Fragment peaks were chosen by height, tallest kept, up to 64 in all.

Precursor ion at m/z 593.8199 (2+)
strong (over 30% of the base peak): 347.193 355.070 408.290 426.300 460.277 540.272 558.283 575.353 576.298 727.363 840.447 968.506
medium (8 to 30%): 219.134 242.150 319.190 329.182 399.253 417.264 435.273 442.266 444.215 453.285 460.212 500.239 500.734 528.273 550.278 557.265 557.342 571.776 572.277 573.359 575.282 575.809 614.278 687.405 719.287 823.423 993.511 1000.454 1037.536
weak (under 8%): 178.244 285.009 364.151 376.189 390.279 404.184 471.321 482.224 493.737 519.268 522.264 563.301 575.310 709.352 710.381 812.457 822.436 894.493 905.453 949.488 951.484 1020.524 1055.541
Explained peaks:
727.363: b6+
460.277: y4+
840.447: b7+
347.193: y3+
968.506: b8+
329.182: y3-H2O+
687.405: y6+
500.239: b4+
219.134: y2+
442.266: y4-H2O+
573.359: y5+
823.423: b7-NH3+
1037.536: b9-H2O+
614.278: b5+
812.457: a7+
709.352: b6-H2O+
482.224: b4-H2O+
1055.541: b9+
822.436: b7-H2O+
951.484: b8-NH3+
Peptide call: EELQNLIQSL - 99%
Error: +1.0 ppm
Bonds covered: 6 of 9
From protein: COMM domain-containing protein 8 (COMMD8, Q9NX08)
Position in protein: 163-172
Taxon: Homo sapiens
Observed mass: 1185.625 Da
Order not fixed by the main ion series: E1-Q4

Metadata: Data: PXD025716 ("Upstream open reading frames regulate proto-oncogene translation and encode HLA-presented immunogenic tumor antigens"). The biological source of the sample is Homo sapiens. Experimental condition: material: CD34-enriched hematopoietic progenitor cells from mobilized blood; clinical group: benign (no hematological malignancy); extract: HLA class I peptides (W6/32 immunoaffinity); method: nano-LC-MS/MS, Orbitrap Fusion Lumos, CID, positive. No protease digestion was performed before the peptides were measured. MS2 fragmentation method: CID.